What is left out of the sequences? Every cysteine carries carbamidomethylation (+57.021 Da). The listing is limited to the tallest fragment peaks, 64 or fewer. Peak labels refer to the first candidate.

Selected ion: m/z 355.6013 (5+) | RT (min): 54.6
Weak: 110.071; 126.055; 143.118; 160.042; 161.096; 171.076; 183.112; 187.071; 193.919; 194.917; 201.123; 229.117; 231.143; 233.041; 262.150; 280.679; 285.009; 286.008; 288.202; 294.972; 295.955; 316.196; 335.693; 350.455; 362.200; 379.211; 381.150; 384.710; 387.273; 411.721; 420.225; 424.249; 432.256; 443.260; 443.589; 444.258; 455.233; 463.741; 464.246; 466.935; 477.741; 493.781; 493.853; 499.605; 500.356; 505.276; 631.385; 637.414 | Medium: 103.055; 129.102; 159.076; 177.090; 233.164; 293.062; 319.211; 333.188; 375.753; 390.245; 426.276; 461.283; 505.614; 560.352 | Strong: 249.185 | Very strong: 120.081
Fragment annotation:
| m/z | ion |
|---|---|
| 110.07 | H immonium |
| 120.08 | F immonium |
| 129.10 | y1-H2O |
| 159.08 | internal AS |
| 187.07 | internal DA |
| 201.12 | internal LD-CO |
| 229.12 | internal LD |
| 231.14 | y4(2+) |
| 233.16 | a2 |
| 280.68 | y5(2+) |
| 316.20 | y6(2+) |
| 381.15 | internal DAGH |
| 390.25 | y3 |
| 424.25 | y11(3+) |
| 443.26 | y12(3+) |
| 444.26 | y4-NH3 |
| 461.28 | y4 |
| 466.94 | y13(3+) |
| 505.28 | y14(3+) |
| 505.61 | y14(3+)+i |
| 560.35 | y5 |
| 631.39 | y6 |
Candidates:
#1 FLDAGHKLNFAVASRK: 99%
PTMs: none; Formula: C81H128N24O21; Calculated monoisotopic mass: 1772.9686 Da; Precursor mass error: +0.9 ppm; From protein: Protein disulfide-isomerase A3 (PDIA3, P30101); Position in protein: 290-305; Organism: Homo sapiens; Neutral mass: 1772.970 Da; Order taken from the database: F1-L2, H6-F10, S14-K16

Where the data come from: Taxonomy: Homo sapiens. Experimental condition: clinical group: acute myeloid leukemia; method: Q Exactive LC-MS/MS. The peptides result from digestion with trypsin. For these spectra the fragmentation method was HCD.